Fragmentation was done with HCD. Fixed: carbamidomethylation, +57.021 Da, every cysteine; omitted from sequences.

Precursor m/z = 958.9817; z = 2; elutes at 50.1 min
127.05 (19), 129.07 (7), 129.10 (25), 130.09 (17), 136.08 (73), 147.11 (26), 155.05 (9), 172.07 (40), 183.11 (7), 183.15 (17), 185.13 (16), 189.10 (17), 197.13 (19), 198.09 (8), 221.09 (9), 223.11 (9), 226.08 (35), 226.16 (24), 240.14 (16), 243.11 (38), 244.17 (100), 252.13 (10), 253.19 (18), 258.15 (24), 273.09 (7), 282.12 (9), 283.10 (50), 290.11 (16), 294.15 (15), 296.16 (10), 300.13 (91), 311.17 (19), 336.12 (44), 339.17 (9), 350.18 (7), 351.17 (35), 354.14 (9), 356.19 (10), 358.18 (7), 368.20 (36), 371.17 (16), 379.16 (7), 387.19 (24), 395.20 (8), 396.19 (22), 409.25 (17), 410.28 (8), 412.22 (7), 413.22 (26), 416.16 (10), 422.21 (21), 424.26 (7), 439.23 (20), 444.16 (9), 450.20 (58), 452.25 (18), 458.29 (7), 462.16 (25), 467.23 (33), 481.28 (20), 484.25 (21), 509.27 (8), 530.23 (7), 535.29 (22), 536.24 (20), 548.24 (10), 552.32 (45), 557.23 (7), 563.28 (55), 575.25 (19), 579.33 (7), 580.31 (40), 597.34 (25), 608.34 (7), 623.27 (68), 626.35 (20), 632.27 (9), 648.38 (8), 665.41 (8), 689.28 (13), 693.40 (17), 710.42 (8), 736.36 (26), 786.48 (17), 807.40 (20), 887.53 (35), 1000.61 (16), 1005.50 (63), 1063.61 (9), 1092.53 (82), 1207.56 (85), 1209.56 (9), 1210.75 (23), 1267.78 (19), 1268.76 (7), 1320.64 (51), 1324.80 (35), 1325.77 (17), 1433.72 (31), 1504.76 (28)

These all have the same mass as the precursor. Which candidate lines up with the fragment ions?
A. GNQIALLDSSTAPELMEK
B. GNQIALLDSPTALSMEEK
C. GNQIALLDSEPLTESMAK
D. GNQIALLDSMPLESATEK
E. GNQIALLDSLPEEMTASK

B: GNQIALLDSPTALSMEEK. The b and y ion matches total 13 for A, 17 for B, 13 for C, 13 for D and 13 for E.

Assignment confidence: 0.90
Annotation: 129.10 -> y1-H2O, 130.09 -> y1-NH3, 147.11 -> y1, 155.05 -> b2-NH3, 172.07 -> b2, 185.13 -> int(IA), 243.11 -> int(NQ), 258.15 -> y2-H2O, 282.12 -> b3-H2O, 283.10 -> b3-NH3, 300.13 -> b3, 356.19 -> int(NQI), 387.19 -> y3-H2O, 395.20 -> b4-H2O, 396.19 -> b4-NH3, 413.22 -> b4, 467.23 -> b5-NH3, 484.25 -> b5, 536.24 -> y4, 579.33 -> b6-H2O, 580.31 -> b6-NH3, 597.34 -> b6, 623.27 -> y5, 693.40 -> b7-NH3, 710.42 -> b7, 736.36 -> y6, 807.40 -> y7, 1005.50 -> y9, 1092.53 -> y10, 1207.56 -> y11, 1320.64 -> y12, 1433.72 -> y13, 1504.76 -> y14